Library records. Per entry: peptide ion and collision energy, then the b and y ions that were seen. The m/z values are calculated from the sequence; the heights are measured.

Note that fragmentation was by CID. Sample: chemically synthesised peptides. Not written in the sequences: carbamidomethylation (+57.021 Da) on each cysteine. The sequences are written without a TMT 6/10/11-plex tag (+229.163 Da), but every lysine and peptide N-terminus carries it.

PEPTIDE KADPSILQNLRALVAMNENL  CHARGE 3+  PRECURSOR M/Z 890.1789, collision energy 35
<pre>
375.187 ... 11 y3+
387.250 ... 463 b3++
489.230 ... 42 y4+
535.834 ... 32 b6++
587.428 ... 11 b1+
592.376 ... 42 b7++
620.271 ... 21 y5+
656.405 ... 42 b8++
658.465 ... 11 b2+
691.308 ... 63 y6+
713.427 ... 42 b9++
769.969 ... 32 b10++
773.492 ... 168 b3+
790.376 ... 42 y7+
799.938 ... 21 y14++
856.480 ... 11 y15++
870.545 ... 11 b4+
940.080 ... 379 b13++
974.498 ... 11 y9+
989.614 ... 999 b14++
1025.133 ... 473 b15++
1070.661 ... 11 b6+
1090.653 ... 536 b16++
1130.599 ... 21 y10+
1147.675 ... 158 b17++
1212.196 ... 231 b18++
1269.217 ... 74 b19++
1357.726 ... 11 y12+
1766.069 ... 32 b12+
1879.153 ... 11 b13+
1896.037 ... 63 y17+
</pre>

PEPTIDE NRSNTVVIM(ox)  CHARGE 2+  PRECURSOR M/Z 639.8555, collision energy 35
<pre>
279.137 ... 105 y2+
451.256 ... 210 b6++
500.314 ... 631 b2+
557.333 ... 999 b8++
901.505 ... 158 b6+
1000.574 ... 315 b7+
1113.658 ... 158 b8+
</pre>

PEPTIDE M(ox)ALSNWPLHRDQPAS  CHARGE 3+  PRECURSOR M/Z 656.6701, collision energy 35
<pre>
274.140 ... 130 y3+
405.696 ... 87 y7++
510.765 ... 521 y9++
561.327 ... 174 b3+
603.804 ... 347 y10++
648.359 ... 304 b4+
673.326 ... 130 y6+
726.393 ... 43 b10++
762.402 ... 391 b5+
783.906 ... 130 b11++
810.385 ... 174 y7+
847.935 ... 999 b12++
923.469 ... 130 y8+
948.481 ... 304 b6+
1020.522 ... 391 y9+
</pre>

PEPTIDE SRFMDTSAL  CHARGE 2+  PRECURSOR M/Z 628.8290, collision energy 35
<pre>
376.210 ... 30 b4++
433.723 ... 999 b5++
470.731 ... 20 y8++
473.303 ... 20 b2+
484.247 ... 70 b6++
506.246 ... 30 y5+
527.763 ... 260 b7++
563.282 ... 310 b8++
751.412 ... 20 b4+
866.439 ... 40 b5+
967.487 ... 10 b6+
1054.519 ... 30 b7+
1125.556 ... 20 b8+
</pre>

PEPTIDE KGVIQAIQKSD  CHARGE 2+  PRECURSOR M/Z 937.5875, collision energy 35
<pre>
445.761 ... 20 y6++
492.834 ... 20 b5++
528.352 ... 40 b6++
578.335 ... 180 y3+
584.895 ... 40 b7++
587.428 ... 350 b1+
644.450 ... 110 b2+
648.924 ... 70 b8++
706.393 ... 290 y4+
743.518 ... 300 b3+
819.477 ... 230 y5+
827.553 ... 999 b9++
856.602 ... 390 b4+
871.069 ... 639 b10++
890.514 ... 220 y6+
984.661 ... 230 b5+
1018.573 ... 150 y7+
1055.698 ... 300 b6+
1131.657 ... 270 y8+
1168.782 ... 320 b7+
1230.725 ... 60 y9+
1287.747 ... 400 y10+
1296.840 ... 240 b8+
1654.098 ... 10 b9+
</pre>

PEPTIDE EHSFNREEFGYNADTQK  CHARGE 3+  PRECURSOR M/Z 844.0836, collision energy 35
<pre>
248.639 ... 24 b2++
359.213 ... 85 b1+
376.276 ... 219 y1+
453.248 ... 12 y6++
496.272 ... 61 b2+
500.762 ... 61 b6++
504.334 ... 97 y2+
534.780 ... 12 y7++
565.283 ... 73 b7++
583.304 ... 49 b3+
605.382 ... 621 y3+
629.804 ... 207 b8++
636.825 ... 24 y9++
701.346 ... 37 y10++
703.339 ... 73 b9++
720.409 ... 183 y4+
730.372 ... 85 b4+
731.849 ... 97 b10++
765.867 ... 49 y11++
791.446 ... 268 y5+
813.381 ... 207 b11++
870.402 ... 305 b12++
900.939 ... 37 y13++
905.489 ... 171 y6+
905.921 ... 146 b13++
963.434 ... 999 b14++
974.474 ... 73 y14++
1000.516 ... 24 b6+
1013.958 ... 61 b15++
1017.990 ... 207 y15++
1068.552 ... 73 y7+
1077.988 ... 183 b16++
1086.519 ... 353 y16++
1125.574 ... 61 y8+
1129.559 ... 24 b7+
1258.601 ... 24 b8+
1272.642 ... 110 y9+
1401.685 ... 37 y10+
1530.727 ... 97 y11+
1925.862 ... 12 b14+
</pre>